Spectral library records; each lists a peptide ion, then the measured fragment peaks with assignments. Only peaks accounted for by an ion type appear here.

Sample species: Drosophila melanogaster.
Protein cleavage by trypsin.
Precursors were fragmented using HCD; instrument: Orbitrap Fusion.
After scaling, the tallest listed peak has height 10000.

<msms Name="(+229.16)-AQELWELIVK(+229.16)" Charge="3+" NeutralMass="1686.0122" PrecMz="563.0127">
<masses>159.092 199.181 215.139 227.176 230.171 243.134 273.213 288.135 300.171 301.208 316.130 359.250 376.276 401.272 429.217 429.266 475.345 530.316 558.310 588.430 643.401 653.385 671.395 701.515 812.548 829.479 830.559 857.470 958.524 986.519 1099.604</masses>
<heights>4170 605 383 204 1385 237 144 141 134 594 732 114 5889 152 147 1108 10000 878 5376 3606 789 149 6655 1393 177 458 446 2177 385 3191 480</heights>
<annotation>"imm W" "int. LI-28" "int. EL-28" "int. LI" "whole tag" "int. EL" "a1" "int. WE-28" "int. LW" "b1" "int. WE" "y1-17" "y1" "a2" "int. ELW" "b2" "y2" "a3" "b3" "y3" "a4" "b4-18" "b4" "y4" "y5-18" "a5" "y5" "b5" "a6" "b6" "b7"</annotation>
</msms>
Confidence: 0.99